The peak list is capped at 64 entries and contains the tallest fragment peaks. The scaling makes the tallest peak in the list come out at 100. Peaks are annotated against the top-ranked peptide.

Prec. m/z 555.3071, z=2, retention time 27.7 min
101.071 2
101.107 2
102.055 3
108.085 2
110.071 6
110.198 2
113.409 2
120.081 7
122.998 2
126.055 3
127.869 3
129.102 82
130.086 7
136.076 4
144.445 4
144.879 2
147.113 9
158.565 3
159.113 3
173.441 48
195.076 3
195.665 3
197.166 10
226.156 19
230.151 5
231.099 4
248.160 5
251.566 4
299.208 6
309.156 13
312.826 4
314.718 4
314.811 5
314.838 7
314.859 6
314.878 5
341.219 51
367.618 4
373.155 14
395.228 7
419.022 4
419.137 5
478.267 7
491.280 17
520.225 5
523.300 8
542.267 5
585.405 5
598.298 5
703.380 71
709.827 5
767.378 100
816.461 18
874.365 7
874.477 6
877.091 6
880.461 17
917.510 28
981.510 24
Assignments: 147.113 = y1 +K, 248.160 = y2 +T, 395.228 = y3 +F, 542.267 = y4 +M(ox), 767.378 = y6 +PQ, 880.461 = y7 +L, 981.510 = y8 +T, 230.151 = b2 +KT, 129.102 = y1-H2O, 130.086 = y1-NH3, 478.267 = y4-CH4SO, 703.380 = y6-CH4SO, 816.461 = y7-CH4SO, 917.510 = y8-CH4SO, 101.107 = a1, 373.155 = internal PQM(ox), 520.225 = internal PQM(ox)F, 101.071 = imm(Q), 120.081 = imm(F)
Best hit: KTLPQM(ox)FTK
Estimated confidence: secure
Molecular formula: C50H84N12O14S
Theoretical neutral mass: 1108.5951 Da
Error: +4.1 ppm
Matched intensity: 58%
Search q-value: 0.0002
Protein: Protein transport protein Sec24A (SEC24A, O95486)
Taxon: Homo sapiens
Order not fixed by the main ion series: P4-Q5

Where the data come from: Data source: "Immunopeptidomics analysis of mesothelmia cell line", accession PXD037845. Sample origin: Homo sapiens. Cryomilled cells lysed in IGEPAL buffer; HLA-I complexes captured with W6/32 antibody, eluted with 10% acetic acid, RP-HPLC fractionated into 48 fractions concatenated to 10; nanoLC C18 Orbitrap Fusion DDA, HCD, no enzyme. No protease was used to prepare these peptides. For these measurements the instrument was Orbitrap Fusion.